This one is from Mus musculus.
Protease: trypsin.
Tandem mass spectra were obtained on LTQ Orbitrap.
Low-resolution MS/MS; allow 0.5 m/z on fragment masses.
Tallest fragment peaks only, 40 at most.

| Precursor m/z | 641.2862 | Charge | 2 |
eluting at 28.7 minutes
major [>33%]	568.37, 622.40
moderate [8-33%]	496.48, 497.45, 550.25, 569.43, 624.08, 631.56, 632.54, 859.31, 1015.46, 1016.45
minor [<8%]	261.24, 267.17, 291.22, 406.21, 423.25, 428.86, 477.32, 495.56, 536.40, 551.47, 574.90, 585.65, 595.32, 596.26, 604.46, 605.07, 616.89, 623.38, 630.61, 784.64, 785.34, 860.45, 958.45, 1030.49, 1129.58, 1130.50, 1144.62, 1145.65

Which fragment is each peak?
ion	m/z
b2	267.17
b4	423.25
y5-NH3	595.32
p-H2O++	632.54
b7	785.34
y7	859.31
y7 isotope	860.45
y8	958.45
y9	1015.46
b9	1016.45
b10	1129.58
b10 isotope	1130.50
y10	1144.62
y10 isotope	1145.65

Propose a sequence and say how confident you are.
HEGVSC[Carbamidomethyl]DAC[Carbamidomethyl]LK[Label:13C(6)]
Conf.: 99%
Alternatives: nothing close

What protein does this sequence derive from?
E3 ubiquitin-protein ligase KCMF1 (Kcmf1, Q80UY2), residues 4 to 14.

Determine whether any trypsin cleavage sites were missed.
No.